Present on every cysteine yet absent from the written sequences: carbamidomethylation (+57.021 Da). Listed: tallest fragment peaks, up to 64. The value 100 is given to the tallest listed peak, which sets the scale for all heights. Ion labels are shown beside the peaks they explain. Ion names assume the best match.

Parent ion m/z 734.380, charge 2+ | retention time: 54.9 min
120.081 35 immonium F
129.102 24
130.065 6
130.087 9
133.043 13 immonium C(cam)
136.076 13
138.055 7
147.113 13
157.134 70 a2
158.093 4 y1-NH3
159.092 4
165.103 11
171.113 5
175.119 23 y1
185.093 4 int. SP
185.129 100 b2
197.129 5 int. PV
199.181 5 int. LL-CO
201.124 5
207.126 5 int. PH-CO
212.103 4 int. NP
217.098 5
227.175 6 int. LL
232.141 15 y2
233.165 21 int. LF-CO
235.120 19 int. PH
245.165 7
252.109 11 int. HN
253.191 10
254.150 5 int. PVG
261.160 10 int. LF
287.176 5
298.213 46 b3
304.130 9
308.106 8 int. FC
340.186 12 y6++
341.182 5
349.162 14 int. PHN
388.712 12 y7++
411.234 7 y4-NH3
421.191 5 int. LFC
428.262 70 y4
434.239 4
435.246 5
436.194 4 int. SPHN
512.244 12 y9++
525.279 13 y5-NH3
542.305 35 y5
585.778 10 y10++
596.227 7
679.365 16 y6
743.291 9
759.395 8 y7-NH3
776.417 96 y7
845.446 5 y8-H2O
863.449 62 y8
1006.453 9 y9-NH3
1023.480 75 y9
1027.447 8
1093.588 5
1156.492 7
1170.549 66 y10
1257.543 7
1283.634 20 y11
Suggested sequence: ALLFCSPHNPVGR (99%)
Modifications: only the fixed ones; Chemical formula: C65H102N20O17S; Calculated monoisotopic mass: 1466.7453 Da; Intensity explained: 83%; Protein match: cysteine-S-conjugate beta-lyase (TDE_1669, Q73M41); Precursor neutral mass: 1466.745 Da; Order not fixed by the main ion series: A1-L2, P10-V11

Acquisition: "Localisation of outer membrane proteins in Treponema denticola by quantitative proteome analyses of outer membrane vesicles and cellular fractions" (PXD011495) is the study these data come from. The biological material was derived from Treponema denticola ATCC 35405. Conditions of this sample: strain: ATCC 35405. enzyme=trypsin. Mass spectrometer: Q Exactive. Fragmentation method: HCD.